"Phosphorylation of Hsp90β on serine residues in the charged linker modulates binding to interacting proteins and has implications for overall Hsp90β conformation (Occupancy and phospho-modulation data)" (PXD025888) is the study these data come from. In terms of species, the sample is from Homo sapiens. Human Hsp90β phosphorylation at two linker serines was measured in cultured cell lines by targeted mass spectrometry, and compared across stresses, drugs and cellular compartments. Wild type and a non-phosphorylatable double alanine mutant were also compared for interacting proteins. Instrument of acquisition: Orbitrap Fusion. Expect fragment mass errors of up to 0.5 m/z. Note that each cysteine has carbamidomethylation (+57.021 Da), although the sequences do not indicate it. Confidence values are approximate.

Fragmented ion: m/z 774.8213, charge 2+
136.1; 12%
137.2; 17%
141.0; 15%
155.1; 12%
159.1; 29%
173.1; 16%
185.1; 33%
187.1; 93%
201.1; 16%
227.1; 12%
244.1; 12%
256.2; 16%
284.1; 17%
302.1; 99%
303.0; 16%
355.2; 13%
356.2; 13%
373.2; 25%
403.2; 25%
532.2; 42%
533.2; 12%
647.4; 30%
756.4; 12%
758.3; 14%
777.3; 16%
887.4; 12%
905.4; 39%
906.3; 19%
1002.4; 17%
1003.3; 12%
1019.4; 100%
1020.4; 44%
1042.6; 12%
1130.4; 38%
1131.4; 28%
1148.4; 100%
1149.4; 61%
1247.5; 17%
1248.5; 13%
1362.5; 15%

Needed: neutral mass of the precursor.
Mass (neutral) 1547.628 Da, computed as (m/z − 1.00728) × 2.

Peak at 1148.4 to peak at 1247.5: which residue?
The distance between the peaks is 99.1, which fits the residue mass of valine (V), 99.1.

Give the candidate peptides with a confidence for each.
1. GEDVENEEDEFAR(+10.01)	99%

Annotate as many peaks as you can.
[(185.1, "y1"), (256.2, "y2"), (403.2, "y3"), (532.2, "y4"), (647.4, "y5"), (905.4, "y7"), (1019.4, "y8"), (1148.4, "y9"), (1247.5, "y10"), (1362.5, "y11"), (187.1, "b2"), (302.1, "b3"), (758.3, "y6-H2O"), (887.4, "y7-H2O"), (1002.4, "y8-NH3"), (284.1, "b3-H2O"), (159.1, "a2"), (373.2, "a4"), (533.2, "y4 isotope"), (906.3, "y7 isotope"), (1003.3, "y8-NH3 isotope"), (1020.4, "y8 isotope"), (1149.4, "y9 isotope"), (1248.5, "y10 isotope")]

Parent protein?
2-5A-dependent ribonuclease (RNASEL, Q05823), residues 450 to 462.